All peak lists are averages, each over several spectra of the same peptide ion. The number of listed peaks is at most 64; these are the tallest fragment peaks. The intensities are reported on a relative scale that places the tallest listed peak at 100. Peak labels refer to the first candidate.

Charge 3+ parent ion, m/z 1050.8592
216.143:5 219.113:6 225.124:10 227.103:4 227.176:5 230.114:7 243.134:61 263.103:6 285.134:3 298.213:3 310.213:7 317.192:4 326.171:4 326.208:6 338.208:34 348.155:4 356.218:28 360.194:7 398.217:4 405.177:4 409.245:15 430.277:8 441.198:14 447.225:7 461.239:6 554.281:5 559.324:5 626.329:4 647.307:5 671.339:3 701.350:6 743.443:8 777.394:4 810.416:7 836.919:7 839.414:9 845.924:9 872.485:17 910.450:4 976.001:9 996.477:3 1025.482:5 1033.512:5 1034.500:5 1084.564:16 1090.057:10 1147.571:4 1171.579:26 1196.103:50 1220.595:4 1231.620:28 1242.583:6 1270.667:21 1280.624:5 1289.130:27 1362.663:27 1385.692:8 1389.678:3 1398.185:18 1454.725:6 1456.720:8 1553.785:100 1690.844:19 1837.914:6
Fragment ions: 219.113: internal AF, 225.124: b2-H2O, 227.176: internal LL, 243.134: b2, 263.103: internal FD, 285.134: internal FH, 298.213: internal LLA, 317.192: y3, 326.171: internal PDL, 338.208: b3-H2O, 356.218: b3, 398.217: internal LFH, 405.177: internal AFDA, 409.245: b4-H2O, 430.277: y4, 441.198: internal PDLD, 447.225: internal LAFD, 554.281: internal PDLDL, 559.324: y5, 671.339: b6-H2O, 701.350: internal PDLDLF, 743.443: y7, 777.394: y15^2, 836.919: y16-H2O^2, 845.924: y16^2, 872.485: y8, 910.450: y17-H2O^2, 976.001: y18^2, 1033.512: y19^2, 1084.564: y10, 1090.057: y20^2, 1147.571: y21^2, 1196.103: y22^2, 1231.620: y23^2, 1270.667: y12, 1280.624: y24-NH3^2, 1289.130: y24^2, 1362.663: y25^2, 1385.692: y13, 1389.678: y26-NH3^2, 1398.185: y26^2, 1454.725: y27^2, 1456.720: y14, 1553.785: y15, 1690.844: y16, 1837.914: y17
Matches:
* ELLAFDAPDLDLFHPADVSPDEAIELAAR, very strong, 99%
Elemental formula: C142H216N34O47 | Monoisotopic mass: 3149.5557 Da | Share of listed intensity explained: 85% | Bond coverage: 22 of 28 | Order taken from the database: E1-L2, V18-S19, P20-D21, A23-I24, A27-R29

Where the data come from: Source organism: Escherichia coli. Fragmentation was done with HCD.